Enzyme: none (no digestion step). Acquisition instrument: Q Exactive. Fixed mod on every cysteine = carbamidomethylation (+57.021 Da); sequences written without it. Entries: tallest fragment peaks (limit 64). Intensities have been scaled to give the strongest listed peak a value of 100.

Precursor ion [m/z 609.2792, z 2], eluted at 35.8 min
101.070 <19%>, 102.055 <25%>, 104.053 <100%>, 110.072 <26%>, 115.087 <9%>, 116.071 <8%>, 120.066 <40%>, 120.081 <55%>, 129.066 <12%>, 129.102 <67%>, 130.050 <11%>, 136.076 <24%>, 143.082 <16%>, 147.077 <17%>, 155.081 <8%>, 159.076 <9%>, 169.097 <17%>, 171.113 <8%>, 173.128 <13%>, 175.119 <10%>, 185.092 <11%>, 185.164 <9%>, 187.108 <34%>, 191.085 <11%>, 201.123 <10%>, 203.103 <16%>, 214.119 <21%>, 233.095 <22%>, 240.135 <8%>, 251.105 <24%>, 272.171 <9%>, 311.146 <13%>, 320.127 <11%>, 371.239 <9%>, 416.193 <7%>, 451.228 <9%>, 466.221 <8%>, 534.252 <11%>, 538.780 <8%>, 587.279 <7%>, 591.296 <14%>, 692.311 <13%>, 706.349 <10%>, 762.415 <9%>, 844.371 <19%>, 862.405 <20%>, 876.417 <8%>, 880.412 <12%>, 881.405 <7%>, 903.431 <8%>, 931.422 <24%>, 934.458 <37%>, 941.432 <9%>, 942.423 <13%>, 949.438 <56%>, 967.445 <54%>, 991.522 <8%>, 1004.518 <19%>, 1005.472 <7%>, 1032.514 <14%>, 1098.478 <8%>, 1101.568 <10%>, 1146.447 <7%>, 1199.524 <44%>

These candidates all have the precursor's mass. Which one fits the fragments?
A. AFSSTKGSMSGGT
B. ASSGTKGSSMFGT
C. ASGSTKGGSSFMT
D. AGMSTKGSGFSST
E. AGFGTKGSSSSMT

Option: E; peptide: AGFGTKGSSSSMT. Matched b and y ions by option: 2 for A, 3 for B, 5 for C, 3 for D and 8 for E.

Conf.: 0.99
Interpreted peaks: 101.070: a2; 102.055: y1-H2O; 104.053: imm. M; 120.066: y1; 120.081: imm. F; 129.066: b2; 159.076: GT internal; 233.095: y2-H2O; 251.105: y2; 320.127: y3-H2O; 416.193: b5-H2O; 706.349: b8; 862.405: b10-H2O; 880.412: b10; 942.423: y10; 949.438: b11-H2O; 967.445: b11; 1098.478: b12